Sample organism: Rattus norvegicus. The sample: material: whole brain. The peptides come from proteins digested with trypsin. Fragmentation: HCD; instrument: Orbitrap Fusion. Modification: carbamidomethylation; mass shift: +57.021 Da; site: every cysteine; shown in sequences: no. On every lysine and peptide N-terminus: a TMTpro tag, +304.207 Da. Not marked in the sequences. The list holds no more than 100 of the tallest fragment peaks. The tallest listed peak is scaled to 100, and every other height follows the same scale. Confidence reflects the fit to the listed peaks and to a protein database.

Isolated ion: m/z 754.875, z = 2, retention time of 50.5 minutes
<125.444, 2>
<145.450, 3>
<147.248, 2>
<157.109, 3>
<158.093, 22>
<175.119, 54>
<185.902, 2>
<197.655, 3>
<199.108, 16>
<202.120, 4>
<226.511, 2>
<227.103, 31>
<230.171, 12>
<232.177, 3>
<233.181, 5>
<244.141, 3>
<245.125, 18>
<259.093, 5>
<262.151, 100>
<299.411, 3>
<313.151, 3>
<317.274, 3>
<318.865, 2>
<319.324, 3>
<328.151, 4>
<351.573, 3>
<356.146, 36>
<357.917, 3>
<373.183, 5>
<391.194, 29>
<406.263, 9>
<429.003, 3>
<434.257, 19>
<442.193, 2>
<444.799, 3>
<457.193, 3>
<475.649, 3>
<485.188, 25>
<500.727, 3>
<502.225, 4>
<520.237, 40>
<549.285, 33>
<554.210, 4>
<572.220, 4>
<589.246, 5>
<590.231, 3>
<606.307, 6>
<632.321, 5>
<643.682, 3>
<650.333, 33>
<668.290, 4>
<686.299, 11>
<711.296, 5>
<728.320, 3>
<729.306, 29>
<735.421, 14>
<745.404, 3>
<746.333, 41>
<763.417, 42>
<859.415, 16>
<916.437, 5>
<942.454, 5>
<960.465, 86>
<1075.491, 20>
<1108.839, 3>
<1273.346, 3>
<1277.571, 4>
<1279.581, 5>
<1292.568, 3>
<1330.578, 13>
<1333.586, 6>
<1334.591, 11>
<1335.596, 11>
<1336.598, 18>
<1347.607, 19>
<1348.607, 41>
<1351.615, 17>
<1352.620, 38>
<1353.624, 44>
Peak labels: y1 +R 175.119; y2 +S 262.151; y3 +E 391.194; y4 +E 520.237; y6 +PE 746.333; y7 +L 859.415; y8 +T 960.465; y9 +D 1075.491; b1 +E 434.257; b2 +D 549.285; b3 +T 650.333; b4 +L 763.417; y1-H2O 157.109; y1-NH3 158.093; y2-H2O 244.141; y2-NH3 245.125; y3-H2O 373.183; y4-H2O 502.225; y6-H2O 728.320; y6-NH3 729.306; y8-H2O 942.454; b3-H2O 632.321; b4-H2O 745.404; a1 406.263; a4 735.421; int PE-CO 199.108; int PE 227.103; int EE 259.093; int PEE 356.146; int PEEE 485.188; int PEEES 572.220
Suggested sequence: EDTLPEEESR - high
Formula: C56[13C]7H102N14[15N]2O26 | Theoretical neutral mass: 1507.7327 Da | Share of listed intensity explained: 68% | Bonds covered: 8 of 9 | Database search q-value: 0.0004 | Source protein: Erythrocyte membrane protein band 4.1-like 2 (Epb41l2, A0A0G2K162) | Position in protein: 115-124 | Species: Rattus norvegicus | Precursor neutral mass: 1507.735 Da